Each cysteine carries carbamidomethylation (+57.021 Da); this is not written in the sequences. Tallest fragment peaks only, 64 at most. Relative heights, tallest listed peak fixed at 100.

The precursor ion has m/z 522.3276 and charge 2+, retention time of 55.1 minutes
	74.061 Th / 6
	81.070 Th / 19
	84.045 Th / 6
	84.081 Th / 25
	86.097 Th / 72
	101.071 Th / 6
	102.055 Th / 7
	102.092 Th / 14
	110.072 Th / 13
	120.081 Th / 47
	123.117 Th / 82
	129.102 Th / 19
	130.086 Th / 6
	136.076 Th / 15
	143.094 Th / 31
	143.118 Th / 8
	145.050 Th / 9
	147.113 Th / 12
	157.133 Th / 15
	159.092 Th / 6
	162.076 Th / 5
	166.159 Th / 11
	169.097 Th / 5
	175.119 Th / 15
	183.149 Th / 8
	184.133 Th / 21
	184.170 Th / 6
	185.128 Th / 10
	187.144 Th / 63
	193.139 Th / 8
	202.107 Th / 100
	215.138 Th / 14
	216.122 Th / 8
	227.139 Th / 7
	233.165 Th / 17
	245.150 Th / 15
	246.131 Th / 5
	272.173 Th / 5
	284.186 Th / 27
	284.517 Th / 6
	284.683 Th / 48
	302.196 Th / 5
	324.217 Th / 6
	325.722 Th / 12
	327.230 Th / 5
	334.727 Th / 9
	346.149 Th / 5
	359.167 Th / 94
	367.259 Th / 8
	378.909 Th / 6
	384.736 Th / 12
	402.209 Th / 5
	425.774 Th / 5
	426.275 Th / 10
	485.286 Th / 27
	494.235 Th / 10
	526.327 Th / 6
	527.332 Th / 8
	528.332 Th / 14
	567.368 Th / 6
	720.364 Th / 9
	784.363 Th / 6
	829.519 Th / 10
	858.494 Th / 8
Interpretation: TINAVVSIVK
Estimated probability: 0.60
Peak labels:
74.061	a1
84.081	imm(K-NH3)
86.097	imm(L/I)
129.102	y1-H2O
130.086	y1-NH3
147.113	y1
187.144	a2
215.138	b2
528.332	y5-NH3
829.519	y8

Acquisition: The sample analysed here came from Ectocarpus siliculosus. The enzyme used for digestion was trypsin. Acquisition details: instrument Q Exactive HF-X, fragmentation HCD.